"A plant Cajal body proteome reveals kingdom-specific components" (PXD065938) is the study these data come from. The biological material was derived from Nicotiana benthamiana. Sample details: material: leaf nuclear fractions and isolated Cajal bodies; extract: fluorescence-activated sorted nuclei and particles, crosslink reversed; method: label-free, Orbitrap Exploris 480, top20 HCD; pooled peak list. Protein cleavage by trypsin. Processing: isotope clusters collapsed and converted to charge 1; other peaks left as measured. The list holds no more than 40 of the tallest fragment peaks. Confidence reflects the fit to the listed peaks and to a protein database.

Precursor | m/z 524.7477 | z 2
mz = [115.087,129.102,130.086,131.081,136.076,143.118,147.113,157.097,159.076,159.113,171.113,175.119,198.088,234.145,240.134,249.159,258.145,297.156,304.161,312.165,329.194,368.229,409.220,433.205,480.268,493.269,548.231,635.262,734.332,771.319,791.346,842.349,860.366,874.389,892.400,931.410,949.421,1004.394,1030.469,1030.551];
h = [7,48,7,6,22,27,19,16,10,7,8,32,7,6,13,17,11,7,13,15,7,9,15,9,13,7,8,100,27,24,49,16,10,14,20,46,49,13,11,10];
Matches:
1) VGTGVSDEER | confident
PTMs: none | Precursor error: -2.3 ppm | Explained intensity: 61% | Bonds covered: 9 of 9 | Precursor neutral mass: 1047.481 Da | Order not fixed by the main ion series: none
Matched peaks:
129.102 a2
131.081 int(GT-CO)
157.097 b2
159.076 int(GT)
175.119 y1
240.134 b3-H2O
258.145 b3
297.156 b4-H2O
304.161 y2
433.205 y3
548.231 y4
635.262 y5
734.332 y6
791.346 y7
892.400 y8
931.410 y9-H2O
949.421 y9